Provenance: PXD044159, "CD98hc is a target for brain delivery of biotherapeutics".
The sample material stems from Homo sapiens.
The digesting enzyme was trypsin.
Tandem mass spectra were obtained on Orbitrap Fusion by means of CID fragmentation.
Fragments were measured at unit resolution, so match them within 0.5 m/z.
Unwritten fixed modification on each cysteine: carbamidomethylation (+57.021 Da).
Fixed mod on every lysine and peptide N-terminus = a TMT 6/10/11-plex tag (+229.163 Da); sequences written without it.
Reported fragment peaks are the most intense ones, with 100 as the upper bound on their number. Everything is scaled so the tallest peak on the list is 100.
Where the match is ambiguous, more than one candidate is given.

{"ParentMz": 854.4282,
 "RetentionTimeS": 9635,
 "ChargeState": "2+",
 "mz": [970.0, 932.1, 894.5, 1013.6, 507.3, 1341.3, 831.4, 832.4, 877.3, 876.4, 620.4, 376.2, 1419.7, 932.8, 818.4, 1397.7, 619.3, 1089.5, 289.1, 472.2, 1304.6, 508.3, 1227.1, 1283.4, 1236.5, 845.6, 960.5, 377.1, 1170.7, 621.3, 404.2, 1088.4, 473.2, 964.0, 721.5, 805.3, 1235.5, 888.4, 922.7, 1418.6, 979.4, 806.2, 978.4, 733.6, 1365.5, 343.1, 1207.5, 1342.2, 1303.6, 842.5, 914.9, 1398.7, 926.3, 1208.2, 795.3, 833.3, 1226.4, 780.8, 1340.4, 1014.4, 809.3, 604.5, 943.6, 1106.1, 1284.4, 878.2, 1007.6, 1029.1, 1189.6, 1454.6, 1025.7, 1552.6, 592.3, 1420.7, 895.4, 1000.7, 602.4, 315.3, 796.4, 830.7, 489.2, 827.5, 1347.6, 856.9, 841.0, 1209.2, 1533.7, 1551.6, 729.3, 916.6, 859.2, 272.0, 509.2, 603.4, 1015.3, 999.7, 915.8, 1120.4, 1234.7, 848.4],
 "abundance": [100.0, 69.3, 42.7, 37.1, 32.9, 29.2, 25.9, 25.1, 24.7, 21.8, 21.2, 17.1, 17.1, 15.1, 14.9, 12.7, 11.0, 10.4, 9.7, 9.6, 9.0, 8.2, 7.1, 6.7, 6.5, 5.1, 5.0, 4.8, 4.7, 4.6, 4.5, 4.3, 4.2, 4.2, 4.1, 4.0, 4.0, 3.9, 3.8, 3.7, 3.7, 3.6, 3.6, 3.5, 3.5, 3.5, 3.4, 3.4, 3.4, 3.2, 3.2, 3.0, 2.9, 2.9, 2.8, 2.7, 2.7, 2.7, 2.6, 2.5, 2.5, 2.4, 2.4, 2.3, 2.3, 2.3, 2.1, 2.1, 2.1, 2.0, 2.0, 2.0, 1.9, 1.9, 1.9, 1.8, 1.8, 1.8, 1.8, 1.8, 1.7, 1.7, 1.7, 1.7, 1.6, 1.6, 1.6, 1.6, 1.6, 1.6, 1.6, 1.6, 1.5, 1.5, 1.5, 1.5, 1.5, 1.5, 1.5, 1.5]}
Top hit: unassigned